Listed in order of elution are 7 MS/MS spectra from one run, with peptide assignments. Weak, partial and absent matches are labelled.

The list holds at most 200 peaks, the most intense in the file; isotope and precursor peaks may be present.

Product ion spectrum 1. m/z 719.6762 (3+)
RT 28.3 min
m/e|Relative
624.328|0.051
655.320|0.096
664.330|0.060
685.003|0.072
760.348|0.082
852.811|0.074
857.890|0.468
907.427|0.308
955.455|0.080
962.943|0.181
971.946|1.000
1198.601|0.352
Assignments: 1198.601 y11, 664.330 y12²⁺, 857.890 y15²⁺, 907.427 y16²⁺, 971.946 y17²⁺, 655.320 y12-H2O²⁺, 962.943 y17-H2O²⁺
ID: TIEVE[+14.0157]EDEPVKEGEEGEPK, probability 15% or TIEVEE[+14.0157]DEPVKEGEEGEPK, probability 15% or TIEVEEDE[+14.0157]PVKEGEEGEPK, probability 5% or TIEVEED[+14.0157]EPVKEGEEGEPK, probability 5% or other, probability 60%
The doubt is over which residue is modified.
Neutral mass: 2156.007 Da

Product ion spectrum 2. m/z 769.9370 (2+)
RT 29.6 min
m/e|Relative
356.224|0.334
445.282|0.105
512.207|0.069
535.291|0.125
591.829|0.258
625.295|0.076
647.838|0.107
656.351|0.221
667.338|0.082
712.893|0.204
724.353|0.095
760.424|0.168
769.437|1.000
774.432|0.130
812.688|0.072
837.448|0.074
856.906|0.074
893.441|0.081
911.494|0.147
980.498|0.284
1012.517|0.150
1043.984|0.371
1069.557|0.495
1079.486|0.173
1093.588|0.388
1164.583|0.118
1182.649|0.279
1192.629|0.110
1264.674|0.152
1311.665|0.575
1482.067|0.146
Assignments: 445.282 y4, 774.432 y7, 911.494 y8, 1069.557 y10, 535.291 y10²⁺, 1182.649 y11, 591.829 y11²⁺, 1311.665 y12, 656.351 y12²⁺, 712.893 y13²⁺, 356.224 b3, 980.498 b9, 1093.588 b10, 647.838 y12-NH3²⁺, 760.424 precursor-H2O²⁺, 769.437 precursor²⁺
ID: IIELGTHSELVAQK via the M+1 peak, probability 99%
PTMs: none | Neutral mass: 1537.859 Da (M+1 peak)

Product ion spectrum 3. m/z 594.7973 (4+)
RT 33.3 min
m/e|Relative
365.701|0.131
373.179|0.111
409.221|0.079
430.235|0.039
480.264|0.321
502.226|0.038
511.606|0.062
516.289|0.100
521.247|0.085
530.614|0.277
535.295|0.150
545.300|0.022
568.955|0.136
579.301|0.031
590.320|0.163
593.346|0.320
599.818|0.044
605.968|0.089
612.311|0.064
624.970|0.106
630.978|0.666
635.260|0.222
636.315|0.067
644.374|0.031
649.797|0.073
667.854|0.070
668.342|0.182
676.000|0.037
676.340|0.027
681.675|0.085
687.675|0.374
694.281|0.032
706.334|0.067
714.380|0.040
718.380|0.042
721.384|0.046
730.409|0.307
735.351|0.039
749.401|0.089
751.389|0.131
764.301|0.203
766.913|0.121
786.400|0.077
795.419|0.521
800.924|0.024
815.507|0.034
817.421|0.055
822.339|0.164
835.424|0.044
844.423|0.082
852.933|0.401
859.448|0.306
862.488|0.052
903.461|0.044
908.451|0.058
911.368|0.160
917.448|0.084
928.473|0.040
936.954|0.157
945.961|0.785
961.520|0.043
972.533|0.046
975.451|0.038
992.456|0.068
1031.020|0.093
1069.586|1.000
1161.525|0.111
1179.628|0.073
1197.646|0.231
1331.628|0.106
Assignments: 409.221 y3, 480.264 y4, 730.409 y6, 365.701 y6²⁺, 859.448 y7, 972.533 y8, 1069.586 y9, 535.295 y9²⁺, 1197.646 y10, 667.854 y11²⁺, 718.380 y12²⁺, 766.913 y13²⁺, 511.606 y13³⁺, 795.419 y14²⁺, 530.614 y14³⁺, 852.933 y15²⁺, 568.955 y15³⁺, 917.448 y16²⁺, 945.961 y17²⁺, 630.978 y17³⁺, 1031.020 y19²⁺, 687.675 y19³⁺, 373.179 b4, 1179.628 y10-H2O, 590.320 y10-H2O²⁺, 786.400 y14-H2O²⁺, 844.423 y15-NH3²⁺, 908.451 y16-H2O²⁺, 936.954 y17-H2O²⁺, 1161.525 b12-H2O
ID: DSIGLGEDGPTHQPIEHIASFR, probability 99%
PTMs: none | Neutral mass: 2375.160 Da | Cleavage: one end was not made by the enzyme

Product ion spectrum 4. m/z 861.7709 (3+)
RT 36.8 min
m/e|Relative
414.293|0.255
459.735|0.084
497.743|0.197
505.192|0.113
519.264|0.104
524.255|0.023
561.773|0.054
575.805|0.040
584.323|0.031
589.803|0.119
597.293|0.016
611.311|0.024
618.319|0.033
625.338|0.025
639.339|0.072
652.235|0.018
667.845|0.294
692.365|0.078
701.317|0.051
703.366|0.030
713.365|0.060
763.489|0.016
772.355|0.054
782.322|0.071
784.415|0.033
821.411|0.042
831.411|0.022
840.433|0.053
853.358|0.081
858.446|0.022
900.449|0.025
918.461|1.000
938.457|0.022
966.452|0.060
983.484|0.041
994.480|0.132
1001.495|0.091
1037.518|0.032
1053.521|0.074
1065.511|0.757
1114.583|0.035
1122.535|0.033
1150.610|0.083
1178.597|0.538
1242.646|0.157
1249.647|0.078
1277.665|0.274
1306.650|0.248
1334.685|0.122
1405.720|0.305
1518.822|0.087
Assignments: 692.365 y6, 821.411 y7, 918.461 y8, 459.735 y8²⁺, 1306.650 y12, 900.449 y17²⁺, 584.323 b5, 713.365 b6, 784.415 b7, 994.480 b9, 497.743 b9²⁺, 1065.511 b10, 1178.597 b11, 589.803 b11²⁺, 1277.665 b12, 639.339 b12²⁺, 1334.685 b13, 667.845 b13²⁺, 1405.720 b14, 703.366 b14²⁺, 1518.822 b15, 1001.495 y9-CH4SO, 1114.583 y10-CH4SO, 1242.646 y12-CH4SO, 524.255 b10-H2O²⁺, 1037.518 a10, 1150.610 a11, 505.192 int PEYD, 701.317 int PEYDPV
ID: LVAYHEAGH[+15.9949]ALVGALM[+15.9949]PEYDPVAK, probability 70% or other, probability 30%
Neutral mass: 2582.291 Da

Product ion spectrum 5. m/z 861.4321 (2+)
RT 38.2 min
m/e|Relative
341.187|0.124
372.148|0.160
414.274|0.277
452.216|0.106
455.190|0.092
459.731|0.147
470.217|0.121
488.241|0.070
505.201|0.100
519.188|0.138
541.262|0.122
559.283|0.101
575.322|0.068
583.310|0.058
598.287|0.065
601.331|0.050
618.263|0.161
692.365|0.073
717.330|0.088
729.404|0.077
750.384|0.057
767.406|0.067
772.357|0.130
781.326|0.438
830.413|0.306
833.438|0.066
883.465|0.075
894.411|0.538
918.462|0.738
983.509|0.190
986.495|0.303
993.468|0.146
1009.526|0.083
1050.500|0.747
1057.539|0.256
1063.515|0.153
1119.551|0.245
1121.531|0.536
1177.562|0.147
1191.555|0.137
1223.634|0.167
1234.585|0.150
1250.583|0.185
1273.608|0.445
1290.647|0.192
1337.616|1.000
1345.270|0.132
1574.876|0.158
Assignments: 372.148 y3, 519.188 y4, 618.263 y5, 781.326 y6, 894.411 y7, 993.468 y8, 1050.500 y9, 1121.531 y10, 1250.583 y11, 1337.616 y12, 601.331 b6, 455.190 y4-CH4SO, 717.330 y6-CH4SO, 830.413 y7-CH4SO, 488.241 y8-H2O²⁺, 1057.539 y10-CH4SO, 1273.608 y12-CH4SO, 583.310 b6-H2O
ID: ISALSEAGVIYVM[+15.9949]THD, probability 95%
PTMs: oxidation on M13 | Neutral mass: 1720.850 Da | Cleavage: one end was not made by the enzyme

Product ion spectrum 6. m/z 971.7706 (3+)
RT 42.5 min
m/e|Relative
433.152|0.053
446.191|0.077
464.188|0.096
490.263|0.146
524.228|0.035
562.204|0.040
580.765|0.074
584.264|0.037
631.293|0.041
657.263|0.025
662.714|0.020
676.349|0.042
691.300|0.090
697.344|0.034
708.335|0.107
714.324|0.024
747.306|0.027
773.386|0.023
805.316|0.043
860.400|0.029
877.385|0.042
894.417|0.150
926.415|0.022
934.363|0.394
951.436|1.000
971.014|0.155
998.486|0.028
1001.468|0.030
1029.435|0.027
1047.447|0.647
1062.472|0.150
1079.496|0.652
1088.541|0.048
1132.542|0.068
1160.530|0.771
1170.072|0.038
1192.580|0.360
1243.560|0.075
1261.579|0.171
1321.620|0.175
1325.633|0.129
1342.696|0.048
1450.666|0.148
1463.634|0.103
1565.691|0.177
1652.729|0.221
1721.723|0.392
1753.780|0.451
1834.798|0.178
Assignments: 490.263 y4, 708.335 y5, 894.417 y6, 951.436 y7, 1079.496 y8, 1192.580 y9, 1321.620 y10, 1450.666 y11, 1565.691 y12, 1652.729 y13, 1753.780 y14, 877.385 y14²⁺, 805.316 b6, 934.363 b7, 1047.447 b8, 524.228 b8²⁺, 1160.530 b9, 580.765 b9²⁺, 1261.579 b10, 631.293 b10²⁺, 1463.634 b12, 1721.723 b14, 1834.798 b15, 691.300 y5-NH3, 1062.472 y8-NH3, 1029.435 b8-H2O, 1243.560 b10-H2O, 1132.542 a9, 697.344 int PDEELI
ID: HYYPDEELITSDEELQGWW[+31.9898]SEVR, probability 80% or HYYPDEELITSDEELQGW[+31.9898]WSEVR, probability 10%
The doubt is over which residue is modified.
Neutral mass: 2912.290 Da

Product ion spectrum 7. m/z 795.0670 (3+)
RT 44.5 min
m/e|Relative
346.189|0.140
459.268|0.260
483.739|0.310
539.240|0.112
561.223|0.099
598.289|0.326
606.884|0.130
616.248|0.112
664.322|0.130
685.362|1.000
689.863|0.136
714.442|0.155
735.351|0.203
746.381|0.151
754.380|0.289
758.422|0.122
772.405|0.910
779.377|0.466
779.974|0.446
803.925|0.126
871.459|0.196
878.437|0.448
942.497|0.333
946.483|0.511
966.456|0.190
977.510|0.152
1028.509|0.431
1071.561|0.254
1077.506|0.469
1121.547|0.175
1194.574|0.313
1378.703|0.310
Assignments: 346.189 y3, 459.268 y4, 685.362 y6, 772.405 y7, 871.459 y8, 942.497 y9, 1194.574 y11, 1378.703 y13, 689.863 y13²⁺, 746.381 y14²⁺, 1028.509 y19²⁺, 754.380 y7-H2O, 1077.506 y10-H2O, 539.240 y10-H2O²⁺
ID: VDLYENGTIAIVEAVSPELGNR and an aluminium ion in place of three protons (+23.958 Da), position not fixed by the fragments, probability 40% or other, probability 60%
Neutral mass: 2382.179 Da

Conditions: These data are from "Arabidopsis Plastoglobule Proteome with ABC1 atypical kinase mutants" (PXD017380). Taxonomy: Arabidopsis thaliana. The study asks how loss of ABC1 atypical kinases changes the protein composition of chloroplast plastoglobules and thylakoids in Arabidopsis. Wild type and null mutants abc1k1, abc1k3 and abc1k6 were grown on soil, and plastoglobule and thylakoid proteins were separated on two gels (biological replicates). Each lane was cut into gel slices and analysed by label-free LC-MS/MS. Conditions of this sample: strain: Col-0; time: 2.5 weeks growth; medium: soil, 16 hour photoperiod. Proteins were cut into peptides with trypsin. Spectrometer: Q Exactive.